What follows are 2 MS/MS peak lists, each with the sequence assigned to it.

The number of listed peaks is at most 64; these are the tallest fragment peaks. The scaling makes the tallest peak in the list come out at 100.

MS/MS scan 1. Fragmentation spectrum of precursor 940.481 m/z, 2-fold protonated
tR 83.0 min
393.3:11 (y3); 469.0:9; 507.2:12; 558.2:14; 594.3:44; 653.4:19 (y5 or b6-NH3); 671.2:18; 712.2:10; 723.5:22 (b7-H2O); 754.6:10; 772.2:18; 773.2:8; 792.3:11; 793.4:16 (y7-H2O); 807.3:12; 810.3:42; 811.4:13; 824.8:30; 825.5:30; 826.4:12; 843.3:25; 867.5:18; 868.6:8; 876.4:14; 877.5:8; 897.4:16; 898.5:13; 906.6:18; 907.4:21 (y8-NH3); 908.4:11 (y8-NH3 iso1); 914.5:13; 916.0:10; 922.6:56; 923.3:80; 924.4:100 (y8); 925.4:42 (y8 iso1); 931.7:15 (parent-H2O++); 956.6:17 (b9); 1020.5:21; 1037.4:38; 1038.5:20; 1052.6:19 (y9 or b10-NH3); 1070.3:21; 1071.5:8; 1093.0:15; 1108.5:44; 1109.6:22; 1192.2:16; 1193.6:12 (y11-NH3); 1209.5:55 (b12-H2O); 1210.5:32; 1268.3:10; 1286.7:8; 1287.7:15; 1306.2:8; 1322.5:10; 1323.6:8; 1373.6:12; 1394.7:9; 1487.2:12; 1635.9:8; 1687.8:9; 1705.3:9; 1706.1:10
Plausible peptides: {"SQVEILASQLTGLM[Oxidation]DMK": "90%", "SQVEILASQLTGLMDM[Oxidation]K": "10%"}
Source protein: Sortilin-related receptor (Sorl1, O88307)
Protein's organism: Mus musculus
Residues whose order the peaks leave open: S1-Q9, L10-M14, D15-K17

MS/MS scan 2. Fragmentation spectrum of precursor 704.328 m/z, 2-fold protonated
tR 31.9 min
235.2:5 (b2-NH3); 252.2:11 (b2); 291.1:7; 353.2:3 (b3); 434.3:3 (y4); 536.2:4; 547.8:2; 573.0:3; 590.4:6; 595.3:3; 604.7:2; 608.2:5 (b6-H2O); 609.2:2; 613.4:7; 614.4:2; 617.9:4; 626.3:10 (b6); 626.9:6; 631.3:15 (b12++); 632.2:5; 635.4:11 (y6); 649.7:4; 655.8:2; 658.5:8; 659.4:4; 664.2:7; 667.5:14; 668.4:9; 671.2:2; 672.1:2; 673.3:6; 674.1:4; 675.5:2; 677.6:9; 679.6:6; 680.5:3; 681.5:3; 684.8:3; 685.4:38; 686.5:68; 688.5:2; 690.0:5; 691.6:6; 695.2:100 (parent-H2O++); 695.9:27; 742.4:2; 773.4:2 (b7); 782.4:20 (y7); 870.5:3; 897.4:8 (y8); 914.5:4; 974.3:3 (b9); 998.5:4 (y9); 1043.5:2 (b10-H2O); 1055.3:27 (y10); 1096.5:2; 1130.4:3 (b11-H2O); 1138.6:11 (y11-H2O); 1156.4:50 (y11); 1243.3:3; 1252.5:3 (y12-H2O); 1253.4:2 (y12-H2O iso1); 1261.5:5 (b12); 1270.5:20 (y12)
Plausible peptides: {"HNTGTDFSNSSIK": "99%"}
Source protein: Deubiquitinating protein VCPIP1 (Vcpip1, Q8CDG3)
Protein's organism: Mus musculus
Residues whose order the peaks leave open: S8-N9, S10-I12

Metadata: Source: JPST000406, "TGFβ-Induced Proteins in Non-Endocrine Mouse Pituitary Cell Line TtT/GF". organism=Mus musculus. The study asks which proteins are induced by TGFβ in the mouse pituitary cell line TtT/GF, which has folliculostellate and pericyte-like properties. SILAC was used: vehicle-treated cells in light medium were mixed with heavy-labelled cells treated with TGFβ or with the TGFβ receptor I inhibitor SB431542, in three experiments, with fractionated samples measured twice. Protein digestion was performed with trypsin. The peptides were measured on LTQ Orbitrap. Fragment m/z values are accurate only to about 0.5.